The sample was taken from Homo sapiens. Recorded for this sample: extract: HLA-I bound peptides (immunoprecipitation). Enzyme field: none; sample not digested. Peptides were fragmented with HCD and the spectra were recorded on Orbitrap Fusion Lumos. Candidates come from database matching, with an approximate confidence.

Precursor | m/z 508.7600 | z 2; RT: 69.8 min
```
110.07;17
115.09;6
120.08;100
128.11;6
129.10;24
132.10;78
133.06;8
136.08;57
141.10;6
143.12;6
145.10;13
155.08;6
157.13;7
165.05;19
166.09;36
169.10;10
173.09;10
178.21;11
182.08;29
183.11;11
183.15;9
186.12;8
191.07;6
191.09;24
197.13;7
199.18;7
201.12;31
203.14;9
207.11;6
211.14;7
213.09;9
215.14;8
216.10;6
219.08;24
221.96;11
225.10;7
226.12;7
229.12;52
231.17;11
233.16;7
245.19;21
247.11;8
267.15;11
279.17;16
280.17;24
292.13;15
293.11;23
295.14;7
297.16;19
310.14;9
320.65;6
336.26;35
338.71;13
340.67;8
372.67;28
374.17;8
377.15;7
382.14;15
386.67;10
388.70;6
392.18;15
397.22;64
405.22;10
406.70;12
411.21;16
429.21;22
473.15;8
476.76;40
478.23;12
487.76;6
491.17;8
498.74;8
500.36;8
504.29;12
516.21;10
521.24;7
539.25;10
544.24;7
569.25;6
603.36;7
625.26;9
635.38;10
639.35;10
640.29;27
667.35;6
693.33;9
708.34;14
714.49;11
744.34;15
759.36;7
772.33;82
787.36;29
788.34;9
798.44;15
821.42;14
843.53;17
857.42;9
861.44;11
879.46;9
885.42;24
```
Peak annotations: 120.08 is immonium F, 772.33 is b6, 132.10 is y1, 136.08 is immonium Y, 476.76 is p-CH4SO++, 219.08 is b2, 885.42 is b7, 191.09 is a2, 245.19 is y2, 798.44 is y6, 382.14 is b3, 744.34 is a6, 821.42 is b7-CH4SO, 708.34 is b6-CH4SO, 478.23 is int. AYKD, 635.38 is y5, 386.67 is b6++, 857.42 is a7, 625.26 is b5, 247.11 is b4-NH3++, 155.08 is b2-CH4SO
Sequence: M[+15.9949]AYKDFLL (fairly high, 95%)
Mods: oxidation on M1
Molecular formula: C48H73N9O13S
Monoisotopic mass: 1015.5049 Da
Backbone bonds with an ion: 5 of 7
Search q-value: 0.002
Protein match: Polymeric immunoglobulin receptor (PIGR, P01833)
Position in protein: 741-748
Protein's organism: Homo sapiens
Order not shown by the fragments: M1-A2, K4-D5